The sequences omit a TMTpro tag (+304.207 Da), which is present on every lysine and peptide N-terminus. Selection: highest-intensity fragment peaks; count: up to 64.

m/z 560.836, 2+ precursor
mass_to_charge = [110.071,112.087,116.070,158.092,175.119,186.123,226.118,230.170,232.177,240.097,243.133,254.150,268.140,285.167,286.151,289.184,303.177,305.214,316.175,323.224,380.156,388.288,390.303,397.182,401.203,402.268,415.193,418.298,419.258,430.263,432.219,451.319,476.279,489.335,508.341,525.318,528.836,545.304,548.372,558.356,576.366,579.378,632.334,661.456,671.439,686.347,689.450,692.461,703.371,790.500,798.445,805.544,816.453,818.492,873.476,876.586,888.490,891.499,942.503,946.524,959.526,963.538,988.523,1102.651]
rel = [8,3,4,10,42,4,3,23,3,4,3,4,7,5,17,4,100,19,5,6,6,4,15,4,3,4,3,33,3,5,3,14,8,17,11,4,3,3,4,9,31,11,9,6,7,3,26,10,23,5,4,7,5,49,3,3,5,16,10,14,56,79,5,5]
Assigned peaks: 175.119 (y1 +R), 303.177 (y2 +Q), 432.219 (y3 +E), 545.304 (y4 +L), 632.334 (y5 +S), 703.371 (y6 +A), 418.298 (b1 +I), 489.335 (b2 +A), 576.366 (b3 +S), 689.450 (b4 +L), 818.492 (b5 +E), 158.092 (y1-NH3), 285.167 (y2-H2O), 286.151 (y2-NH3), 415.193 (y3-NH3), 686.347 (y6-NH3), 558.356 (b3-H2O), 671.439 (b4-H2O), 390.303 (a1), 548.372 (a3), 661.456 (a4), 790.500 (a5), 243.133 (int(LE)), 401.203 (int(ASLE)), 112.087 (imm(R-NH3)), 305.214 (cleaved tag)
Call: IASLEQR [confident]
Modifications: only the fixed ones
Chemical formula: C42[13C]7H86N12[15N]2O15
Calculated mass: 1119.6573 Da
Matched intensity: 55%
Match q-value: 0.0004
Source protein: Echinoderm microtubule-associated protein-like 1 (Eml1, Q05BC3)
Taxon: Mus musculus

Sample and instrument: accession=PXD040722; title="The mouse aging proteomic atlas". The analysed material came from Mus musculus. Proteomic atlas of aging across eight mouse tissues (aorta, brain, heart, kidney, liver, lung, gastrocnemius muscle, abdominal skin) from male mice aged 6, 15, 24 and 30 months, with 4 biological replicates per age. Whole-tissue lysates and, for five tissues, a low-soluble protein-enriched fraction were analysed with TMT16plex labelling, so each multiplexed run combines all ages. Proteins were digested with trypsin. Spectrometer: Orbitrap Fusion Lumos.